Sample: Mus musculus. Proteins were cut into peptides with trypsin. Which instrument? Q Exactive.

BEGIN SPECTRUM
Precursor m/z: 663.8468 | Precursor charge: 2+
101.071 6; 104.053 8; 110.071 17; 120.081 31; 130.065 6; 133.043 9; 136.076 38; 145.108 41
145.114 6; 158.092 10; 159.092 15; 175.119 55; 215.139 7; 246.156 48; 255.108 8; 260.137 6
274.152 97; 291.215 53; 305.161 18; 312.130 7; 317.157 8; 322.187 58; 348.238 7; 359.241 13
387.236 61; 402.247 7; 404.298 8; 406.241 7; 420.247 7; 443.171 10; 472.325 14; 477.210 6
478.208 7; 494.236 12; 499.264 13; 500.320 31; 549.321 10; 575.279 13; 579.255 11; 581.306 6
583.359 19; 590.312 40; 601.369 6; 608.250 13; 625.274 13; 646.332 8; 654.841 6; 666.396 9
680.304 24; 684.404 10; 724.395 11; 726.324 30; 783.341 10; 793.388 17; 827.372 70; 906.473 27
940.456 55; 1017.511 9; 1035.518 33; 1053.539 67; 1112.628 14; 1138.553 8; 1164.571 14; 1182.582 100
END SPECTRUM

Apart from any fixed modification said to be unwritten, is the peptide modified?
Yes, the peptide carries an iTRAQ 4-plex tag on the N-terminus.

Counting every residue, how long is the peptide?
Residues: 10.

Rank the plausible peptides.
[iTRAQ4plex]-ELLTTMGDRF
How sure: 99%
Alternatives: n/a

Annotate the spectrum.
104.053 = M immonium | 120.081 = F immonium | 145.108 = intact tag | 215.139 = int. LT | 246.156 = a1+ | 274.152 = b1+ | 305.161 = y2-NH3+ | 322.187 = y2+ | 359.241 = a2+ | 387.236 = b2+ | 472.325 = a3+ | 477.210 = y4-NH3+ | 494.236 = y4+ | 500.320 = b3+ | 581.306 = b9++ | 583.359 = b4-H2O+ | 601.369 = b4+ | 608.250 = y5-NH3+ | 625.274 = y5+ | 654.841 = prec-H2O++ | 684.404 = b5-H2O+ | 726.324 = y6+ | 827.372 = y7+ | 940.456 = y8+ | 1053.539 = y9+

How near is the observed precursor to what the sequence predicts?
The calculated m/z is 663.8458, so the error is +1.4 ppm.

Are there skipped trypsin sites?
1, located after R9.

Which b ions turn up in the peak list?
b1, b2, b3, b4 and b9.

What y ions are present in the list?
y2, y4, y5, y6, y7, y8 and y9.